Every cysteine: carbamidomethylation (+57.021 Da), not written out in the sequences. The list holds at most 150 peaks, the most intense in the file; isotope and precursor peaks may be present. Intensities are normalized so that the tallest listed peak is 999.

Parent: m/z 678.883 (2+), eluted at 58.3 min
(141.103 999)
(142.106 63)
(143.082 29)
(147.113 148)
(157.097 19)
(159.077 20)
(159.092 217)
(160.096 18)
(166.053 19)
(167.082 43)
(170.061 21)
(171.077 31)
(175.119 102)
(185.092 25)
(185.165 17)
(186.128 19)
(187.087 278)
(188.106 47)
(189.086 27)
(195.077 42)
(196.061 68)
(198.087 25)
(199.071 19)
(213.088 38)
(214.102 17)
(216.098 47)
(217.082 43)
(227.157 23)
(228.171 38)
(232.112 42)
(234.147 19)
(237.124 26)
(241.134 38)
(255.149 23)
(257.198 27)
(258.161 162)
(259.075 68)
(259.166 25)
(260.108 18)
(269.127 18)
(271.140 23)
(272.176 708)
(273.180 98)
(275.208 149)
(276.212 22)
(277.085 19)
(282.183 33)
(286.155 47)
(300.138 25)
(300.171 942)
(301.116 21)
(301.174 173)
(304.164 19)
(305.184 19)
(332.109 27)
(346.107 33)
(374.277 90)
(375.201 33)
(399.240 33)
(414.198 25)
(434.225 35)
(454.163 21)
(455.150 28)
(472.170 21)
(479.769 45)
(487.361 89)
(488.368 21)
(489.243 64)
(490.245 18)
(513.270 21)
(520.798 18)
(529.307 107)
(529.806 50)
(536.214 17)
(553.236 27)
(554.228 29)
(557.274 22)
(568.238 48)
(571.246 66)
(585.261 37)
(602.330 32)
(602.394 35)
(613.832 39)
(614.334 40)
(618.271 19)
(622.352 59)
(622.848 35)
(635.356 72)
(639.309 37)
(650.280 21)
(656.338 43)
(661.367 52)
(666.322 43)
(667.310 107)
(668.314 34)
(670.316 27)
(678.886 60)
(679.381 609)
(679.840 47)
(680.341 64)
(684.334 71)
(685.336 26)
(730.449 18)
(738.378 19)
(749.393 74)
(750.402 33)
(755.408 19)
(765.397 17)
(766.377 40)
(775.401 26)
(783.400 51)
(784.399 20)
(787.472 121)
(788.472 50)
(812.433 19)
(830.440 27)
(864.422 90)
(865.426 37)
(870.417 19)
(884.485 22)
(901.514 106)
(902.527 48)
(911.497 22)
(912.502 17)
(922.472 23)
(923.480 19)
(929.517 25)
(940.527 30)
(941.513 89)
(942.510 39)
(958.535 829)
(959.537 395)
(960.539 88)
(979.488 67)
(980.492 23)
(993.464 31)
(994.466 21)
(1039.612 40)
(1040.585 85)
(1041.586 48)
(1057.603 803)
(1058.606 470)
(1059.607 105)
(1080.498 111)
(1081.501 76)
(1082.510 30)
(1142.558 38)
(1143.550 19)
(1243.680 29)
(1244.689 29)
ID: LWVGNGQDIVKK
Confidence: 90%
Competing matches: none in contention
Mods: none
Chemical formula: C62H101N17O17
Matched intensity: 56%
Peak annotations:
147.11 y1
157.10 int(VG)
159.09 imm(W)
160.10 imm(W) iso1
228.17 int(VK)
257.20 y2-H2O
258.16 int(WV-CO)
259.17 int(WV-CO) iso1
271.14 int(VGN)
272.18 a2
273.18 a2 iso1
275.21 y2
276.21 y2 iso1
286.16 int(WV)
300.17 b2
301.12 int(GQD)
301.17 b2 iso1
374.28 y3
399.24 b3
414.20 int(GQDI)
479.77 y9++
487.36 y4
488.37 y4 iso1
529.31 y10++
529.81 y10++ iso1
602.39 y5
613.83 y11-NH3++
614.33 y11-NH3++ iso1
622.35 y11++
622.85 y11++ iso1
678.89 p++
730.45 y6
787.47 y7
788.47 y7 iso1
870.42 b8
884.49 y8-NH3
901.51 y8
940.53 y9-H2O
941.51 y9-NH3
942.51 y9-NH3 iso1
958.54 y9
959.54 y9 iso1
960.54 y9 iso2
1040.59 y10-NH3
1041.59 y10-NH3 iso1
1057.60 y10
1058.61 y10 iso1
1059.61 y10 iso2
1243.68 y11
1244.69 y11 iso1
Another precursor seems to contribute: EM(ox)SEDFLNAER (2+, m/z 678.79): y1 175.12, b2 277.09, y2 304.16, y3 375.20, y4 489.24, y5 602.33, y6 749.39, y7 864.42, y8 993.46, y9 1080.50

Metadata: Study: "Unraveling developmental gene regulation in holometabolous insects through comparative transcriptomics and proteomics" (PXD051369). The sample is from Bombyx mori. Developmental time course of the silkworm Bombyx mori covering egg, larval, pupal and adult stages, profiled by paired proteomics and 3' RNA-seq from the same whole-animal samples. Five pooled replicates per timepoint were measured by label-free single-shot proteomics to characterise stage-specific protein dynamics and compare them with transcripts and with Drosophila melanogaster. Sample details: material: whole animal; time: pupa, day 3 post-pupation; stage: pupa. Enzymatic digestion was performed using trypsin. Instrument: Orbitrap Exploris 480 (fragmentation by HCD).